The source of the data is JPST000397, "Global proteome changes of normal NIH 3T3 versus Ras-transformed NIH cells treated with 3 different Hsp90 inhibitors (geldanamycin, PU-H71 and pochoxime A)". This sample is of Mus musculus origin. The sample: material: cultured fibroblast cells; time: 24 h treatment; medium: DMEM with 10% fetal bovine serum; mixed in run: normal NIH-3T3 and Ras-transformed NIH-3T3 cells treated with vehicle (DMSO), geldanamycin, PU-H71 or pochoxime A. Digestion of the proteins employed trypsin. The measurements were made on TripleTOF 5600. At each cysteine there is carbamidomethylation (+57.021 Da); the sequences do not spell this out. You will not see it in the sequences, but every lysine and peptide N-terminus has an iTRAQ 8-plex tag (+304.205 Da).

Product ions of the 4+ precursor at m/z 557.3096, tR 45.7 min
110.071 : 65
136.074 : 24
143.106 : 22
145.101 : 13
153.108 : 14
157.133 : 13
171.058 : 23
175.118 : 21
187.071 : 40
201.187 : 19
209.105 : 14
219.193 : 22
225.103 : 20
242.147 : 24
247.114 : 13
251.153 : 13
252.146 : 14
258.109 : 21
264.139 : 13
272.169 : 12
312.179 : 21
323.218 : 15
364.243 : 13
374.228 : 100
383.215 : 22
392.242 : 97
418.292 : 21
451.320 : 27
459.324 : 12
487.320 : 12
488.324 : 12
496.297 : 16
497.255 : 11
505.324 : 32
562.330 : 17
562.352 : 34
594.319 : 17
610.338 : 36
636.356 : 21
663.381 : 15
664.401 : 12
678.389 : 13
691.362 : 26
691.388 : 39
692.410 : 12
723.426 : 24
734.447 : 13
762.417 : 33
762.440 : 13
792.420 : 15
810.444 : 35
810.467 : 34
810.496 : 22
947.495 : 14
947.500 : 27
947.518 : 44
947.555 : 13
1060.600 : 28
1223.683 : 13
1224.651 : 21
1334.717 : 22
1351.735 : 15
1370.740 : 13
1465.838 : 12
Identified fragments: 175.118 is y1, 312.179 is y2, 383.215 is y3, 496.297 is y4, 610.338 is y5, 723.426 is y6, 810.467 is y7, 947.518 is y8, 1060.600 is y9, 1223.683 is y10, 1351.735 is y11, 392.242 is b1, 505.324 is b2, 562.352 is b3, 691.388 is b4, 762.440 is b5, 1334.717 is y11-NH3, 487.320 is b2-H2O, 364.243 is a1, 187.071 is int. GE, 209.105 is int. AH, 258.109 is int. GEA, 110.071 is immonium H, 136.074 is immonium Y
Ranked matches:
* SIGEAIQYLHSINIAHR - very strong
Formula: C92[13C]7H160N29[15N]O28
Matched intensity: 47%
Bonds covered: 16 of 16
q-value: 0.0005
Protein: MAP kinase-activated protein kinase 2 (Mapkapk2, P49138)
Protein's organism: Mus musculus
Order not fixed by the main ion series: none